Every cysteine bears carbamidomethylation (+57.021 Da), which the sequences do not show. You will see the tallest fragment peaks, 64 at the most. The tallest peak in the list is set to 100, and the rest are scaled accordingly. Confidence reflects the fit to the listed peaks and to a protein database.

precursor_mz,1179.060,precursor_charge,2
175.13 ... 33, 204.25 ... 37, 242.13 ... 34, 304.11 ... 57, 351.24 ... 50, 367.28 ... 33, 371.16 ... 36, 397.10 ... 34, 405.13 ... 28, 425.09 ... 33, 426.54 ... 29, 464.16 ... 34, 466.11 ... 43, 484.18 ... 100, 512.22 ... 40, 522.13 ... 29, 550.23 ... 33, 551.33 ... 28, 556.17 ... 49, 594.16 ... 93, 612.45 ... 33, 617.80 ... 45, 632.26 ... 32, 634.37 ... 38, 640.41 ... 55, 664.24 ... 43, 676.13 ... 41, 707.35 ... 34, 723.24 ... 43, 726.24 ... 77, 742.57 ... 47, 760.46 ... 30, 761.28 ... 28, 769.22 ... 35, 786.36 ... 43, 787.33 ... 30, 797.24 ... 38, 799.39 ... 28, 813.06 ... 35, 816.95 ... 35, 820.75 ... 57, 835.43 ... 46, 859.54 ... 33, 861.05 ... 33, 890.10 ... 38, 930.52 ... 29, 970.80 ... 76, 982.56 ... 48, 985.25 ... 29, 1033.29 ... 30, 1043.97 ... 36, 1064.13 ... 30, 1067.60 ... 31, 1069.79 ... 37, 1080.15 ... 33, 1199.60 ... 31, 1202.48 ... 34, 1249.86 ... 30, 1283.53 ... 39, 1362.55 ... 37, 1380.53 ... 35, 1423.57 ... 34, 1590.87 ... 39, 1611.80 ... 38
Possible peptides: {"QLGDSQLQVSEICLGTM[Oxidation]NYGK": "90%"}
Elemental formula: C98H161N27O36S2
Calculated monoisotopic mass: 2356.1039 Da
Bonds covered: 5 of 20
Stretches of unproven order: Q1-L2, G3-L7, Q8-L14, G15-N18, G20-K21
Fragment assignments:
484.18: b5-NH3
742.57: b7
786.36: y7
204.25: y2
397.10: b4-NH3
242.13: b2
367.28: y3
799.39: y14-H2O^2+

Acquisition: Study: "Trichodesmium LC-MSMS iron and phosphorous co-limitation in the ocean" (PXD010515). This one is from Trichodesmium erythraeum IMS101. Experimental condition: strain: IMS101. Enzyme: trypsin. Which instrument? Orbitrap Fusion. Fragment masses are of low resolution, good to about 0.5 m/z.